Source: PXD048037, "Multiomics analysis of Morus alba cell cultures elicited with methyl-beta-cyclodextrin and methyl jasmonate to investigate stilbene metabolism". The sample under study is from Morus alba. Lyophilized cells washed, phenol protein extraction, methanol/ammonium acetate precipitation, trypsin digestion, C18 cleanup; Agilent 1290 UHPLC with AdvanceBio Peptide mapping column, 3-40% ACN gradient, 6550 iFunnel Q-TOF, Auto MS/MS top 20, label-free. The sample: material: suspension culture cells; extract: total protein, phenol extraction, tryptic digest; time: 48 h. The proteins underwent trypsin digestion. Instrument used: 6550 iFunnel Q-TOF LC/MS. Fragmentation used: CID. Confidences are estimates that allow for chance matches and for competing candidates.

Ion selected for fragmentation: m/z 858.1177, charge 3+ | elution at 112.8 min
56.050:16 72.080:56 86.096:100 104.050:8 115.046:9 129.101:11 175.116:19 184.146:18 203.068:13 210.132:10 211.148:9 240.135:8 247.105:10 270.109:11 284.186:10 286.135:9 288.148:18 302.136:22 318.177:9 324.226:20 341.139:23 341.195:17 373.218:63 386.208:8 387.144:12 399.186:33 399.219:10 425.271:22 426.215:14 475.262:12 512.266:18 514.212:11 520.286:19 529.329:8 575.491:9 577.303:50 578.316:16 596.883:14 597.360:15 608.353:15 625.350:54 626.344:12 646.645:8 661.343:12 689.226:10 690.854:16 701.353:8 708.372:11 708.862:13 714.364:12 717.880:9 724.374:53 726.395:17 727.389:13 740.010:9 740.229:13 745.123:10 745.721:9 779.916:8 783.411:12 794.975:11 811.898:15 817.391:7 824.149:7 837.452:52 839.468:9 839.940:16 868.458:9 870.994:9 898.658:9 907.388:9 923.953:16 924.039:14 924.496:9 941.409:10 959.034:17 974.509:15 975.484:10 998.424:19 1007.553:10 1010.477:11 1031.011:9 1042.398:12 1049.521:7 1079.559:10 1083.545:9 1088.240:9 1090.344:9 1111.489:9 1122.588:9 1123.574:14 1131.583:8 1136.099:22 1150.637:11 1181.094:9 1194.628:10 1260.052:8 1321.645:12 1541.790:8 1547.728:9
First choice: SDVPIITPNELAEADGLLFGFPTR
Match confidence: 99%
Runners-up: nothing close
Intensity explained: 48%
Bond coverage: 14 of 23
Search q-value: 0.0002
Source protein: NAD(P)H dehydrogenase (quinone) (L484_004996, W9S6S3)
Residues the ladder does not order: S1-D2, P8-A14, G16-L17, P22-T23
Peak identities: y1 +R at 175.116, y3 +PT at 373.218, y4 +F at 520.286, y5 +G at 577.303, y6 +F at 724.374, y7 +L at 837.452, y9 +GL at 1007.553, y10 +D at 1122.588, y17++ at 923.953, y18++ +T at 974.509, y19++ +I at 1031.011, y21++ +PI at 1136.099, b2 +SD at 203.068, b3 +V at 302.136, b4 +P at 399.186, b5 +I at 512.266, b6 +I at 625.350, b7 +T at 726.395, b10-NH3 at 1049.521, b15-H2O at 1547.728, a6 at 597.360, internal LFG at 318.177, internal PII at 324.226, internal DGLL at 399.219, internal PIIT at 425.271, immonium V at 72.080, immonium L/I at 86.096